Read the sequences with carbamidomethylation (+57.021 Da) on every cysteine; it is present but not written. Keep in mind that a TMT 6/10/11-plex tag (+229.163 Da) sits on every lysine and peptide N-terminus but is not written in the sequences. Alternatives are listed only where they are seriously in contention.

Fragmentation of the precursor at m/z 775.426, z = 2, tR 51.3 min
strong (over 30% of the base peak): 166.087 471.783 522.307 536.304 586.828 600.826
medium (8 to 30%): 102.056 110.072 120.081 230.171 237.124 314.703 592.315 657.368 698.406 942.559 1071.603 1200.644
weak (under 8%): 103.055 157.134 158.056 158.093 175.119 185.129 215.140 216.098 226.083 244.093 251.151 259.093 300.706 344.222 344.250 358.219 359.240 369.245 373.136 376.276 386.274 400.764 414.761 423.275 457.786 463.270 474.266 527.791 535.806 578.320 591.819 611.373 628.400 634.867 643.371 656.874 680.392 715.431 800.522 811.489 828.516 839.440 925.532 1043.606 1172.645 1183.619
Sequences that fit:
* RIESLNEEIAF, probability 0.99
Modified residues: only the fixed ones; Chemical formula: C66[13C]4H113N16[15N]O22; Calculated mass: 1548.8351 Da; Explained intensity: 71%; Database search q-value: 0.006; Source protein: Desmin (Des, P31001); Position in protein: 227-237; Organism: Mus musculus; Measured neutral mass: 1548.837 Da; Order not fixed by the main ion series: I2-E3
Peak identities: 166.087 y1; 237.124 y2; 386.274 b1; 628.400 b3; 715.431 b4; 828.516 b5; 414.761 b5²⁺; 942.559 b6; 471.783 b6²⁺; 1071.603 b7; 536.304 b7²⁺; 1200.644 b8; 600.826 b8²⁺; 657.368 b9²⁺; 611.373 b3-NH3; 698.406 b4-NH3; 811.489 b5-NH3; 925.532 b6-NH3; 463.270 b6-NH3²⁺; 527.791 b7-NH3²⁺; 1183.619 b8-NH3; 591.819 b8-H2O²⁺; 592.315 b8-NH3²⁺; 800.522 a5; 1043.606 a7; 1172.645 a8; 157.134 internal IA-CO; 185.129 internal IA; 216.098 internal NE-CO; 226.083 internal NE-H2O; 244.093 internal NE; 259.093 internal EE; 373.136 internal NEE; 102.056 E immonium; 120.081 F immonium; 230.171 whole tag

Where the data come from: The sample derives from Mus musculus. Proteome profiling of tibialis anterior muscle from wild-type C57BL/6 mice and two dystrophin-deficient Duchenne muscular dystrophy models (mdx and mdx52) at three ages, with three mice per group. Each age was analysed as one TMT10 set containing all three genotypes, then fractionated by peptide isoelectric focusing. Sample conditions: strain: C57BL/6 background; material: tibialis anterior muscle; health: mixed: healthy and Duchenne muscular dystrophy models; time: 16 weeks of age; multiplexed genotypes: wild type, mdx, mdx52 (3 mice each); fraction: IEF fraction 33. The protein sample was treated with trypsin for digestion. How were the spectra acquired? On Q Exactive, using HCD.